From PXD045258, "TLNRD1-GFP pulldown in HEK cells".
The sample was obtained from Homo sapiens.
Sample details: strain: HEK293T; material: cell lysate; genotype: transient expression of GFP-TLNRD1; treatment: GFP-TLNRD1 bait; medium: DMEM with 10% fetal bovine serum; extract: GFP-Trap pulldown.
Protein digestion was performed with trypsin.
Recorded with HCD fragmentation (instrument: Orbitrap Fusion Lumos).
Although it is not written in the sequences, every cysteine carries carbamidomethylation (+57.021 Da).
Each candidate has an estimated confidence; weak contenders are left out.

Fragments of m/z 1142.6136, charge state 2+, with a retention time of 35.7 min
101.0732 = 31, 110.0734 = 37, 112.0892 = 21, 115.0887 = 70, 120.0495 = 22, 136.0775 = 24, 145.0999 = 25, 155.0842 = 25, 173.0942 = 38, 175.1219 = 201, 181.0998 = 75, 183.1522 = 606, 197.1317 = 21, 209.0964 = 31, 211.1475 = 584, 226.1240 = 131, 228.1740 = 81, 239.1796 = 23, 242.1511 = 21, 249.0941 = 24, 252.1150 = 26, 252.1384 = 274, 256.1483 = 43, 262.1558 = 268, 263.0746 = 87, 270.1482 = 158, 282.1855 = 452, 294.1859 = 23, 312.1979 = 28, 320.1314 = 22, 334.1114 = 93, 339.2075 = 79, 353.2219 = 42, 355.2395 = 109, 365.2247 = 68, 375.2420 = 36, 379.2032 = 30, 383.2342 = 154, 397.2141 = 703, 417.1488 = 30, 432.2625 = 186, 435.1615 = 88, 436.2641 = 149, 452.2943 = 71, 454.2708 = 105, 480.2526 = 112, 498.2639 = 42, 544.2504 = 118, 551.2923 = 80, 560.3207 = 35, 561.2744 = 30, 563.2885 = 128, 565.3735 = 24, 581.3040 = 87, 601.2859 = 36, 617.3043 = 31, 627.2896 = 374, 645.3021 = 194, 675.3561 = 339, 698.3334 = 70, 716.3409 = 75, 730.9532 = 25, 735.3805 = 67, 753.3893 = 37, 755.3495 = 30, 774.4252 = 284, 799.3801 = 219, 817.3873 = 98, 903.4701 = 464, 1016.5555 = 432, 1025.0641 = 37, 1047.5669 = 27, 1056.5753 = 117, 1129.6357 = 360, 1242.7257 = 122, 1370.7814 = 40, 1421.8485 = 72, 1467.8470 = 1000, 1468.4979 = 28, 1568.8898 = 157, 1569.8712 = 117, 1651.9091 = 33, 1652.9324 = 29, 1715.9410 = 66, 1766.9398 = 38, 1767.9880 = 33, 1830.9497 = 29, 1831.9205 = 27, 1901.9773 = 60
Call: none found
Observed mass: 2283.213 Da